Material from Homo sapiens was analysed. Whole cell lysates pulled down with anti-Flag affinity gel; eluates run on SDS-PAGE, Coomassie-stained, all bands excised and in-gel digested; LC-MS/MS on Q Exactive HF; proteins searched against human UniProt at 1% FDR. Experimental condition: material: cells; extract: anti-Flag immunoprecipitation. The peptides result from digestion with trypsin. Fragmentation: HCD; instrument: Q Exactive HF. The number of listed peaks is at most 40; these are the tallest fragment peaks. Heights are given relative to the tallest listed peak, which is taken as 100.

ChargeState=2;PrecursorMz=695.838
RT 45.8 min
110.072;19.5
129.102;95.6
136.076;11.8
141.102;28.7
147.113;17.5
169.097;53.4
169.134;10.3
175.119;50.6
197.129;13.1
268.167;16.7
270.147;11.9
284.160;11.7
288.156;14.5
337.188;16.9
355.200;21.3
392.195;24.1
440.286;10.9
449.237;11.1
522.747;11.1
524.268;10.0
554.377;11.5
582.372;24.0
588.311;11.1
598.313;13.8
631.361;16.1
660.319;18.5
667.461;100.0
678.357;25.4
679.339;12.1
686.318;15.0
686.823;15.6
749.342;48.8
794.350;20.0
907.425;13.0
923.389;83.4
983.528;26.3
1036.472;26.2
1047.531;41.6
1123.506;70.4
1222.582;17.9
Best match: APVSIC(+71.04)GGGENTSK 90%
Mods: propionamide on C6
Assigned peaks:
129.102 → y_1-H2O
923.389 → y_9
1123.506 → y_11
169.097 → b_2
749.342 → y_8
141.102 → a_2
1036.472 → y_10
355.200 → b_4
660.319 → y_13^2+
1222.582 → y_12
147.113 → y_1
337.188 → b_4-H2O
268.167 → b_3
686.823 → prec-H2O^2+
197.129 → PV internal
284.160 → PVS internal
449.237 → y_4
169.134 → PV-CO internal